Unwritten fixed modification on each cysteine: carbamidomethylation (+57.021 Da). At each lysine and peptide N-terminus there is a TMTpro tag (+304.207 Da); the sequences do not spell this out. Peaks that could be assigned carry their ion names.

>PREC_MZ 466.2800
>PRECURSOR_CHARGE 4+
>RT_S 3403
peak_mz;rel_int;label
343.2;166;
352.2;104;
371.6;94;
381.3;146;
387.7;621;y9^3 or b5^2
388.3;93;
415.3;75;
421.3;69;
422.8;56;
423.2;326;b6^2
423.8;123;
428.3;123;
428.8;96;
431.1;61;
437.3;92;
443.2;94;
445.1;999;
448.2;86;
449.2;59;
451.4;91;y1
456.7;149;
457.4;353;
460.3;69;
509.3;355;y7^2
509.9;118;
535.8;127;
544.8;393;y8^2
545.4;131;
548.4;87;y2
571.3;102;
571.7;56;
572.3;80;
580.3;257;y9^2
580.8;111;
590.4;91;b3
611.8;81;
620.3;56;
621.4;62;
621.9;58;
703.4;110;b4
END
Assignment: VVSIAASGSHTPK 99%
Modifications: only the fixed ones; Chemical formula: C70[13C]14H142N18[15N]4O24; Precursor mass error: -0.5 ppm; Intensity explained: 36%; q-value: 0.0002; Organism: Streptomyces formicae

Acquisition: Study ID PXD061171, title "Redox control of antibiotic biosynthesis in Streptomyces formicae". Derived from Streptomyces formicae. Recorded for this sample: material: whole-cell biomass; medium: SFM agar; time: 5 days growth. Digestion protease: trypsin. Run on Orbitrap Eclipse, fragmented with CID. Low-resolution MS/MS; allow 0.5 m/z on fragment masses.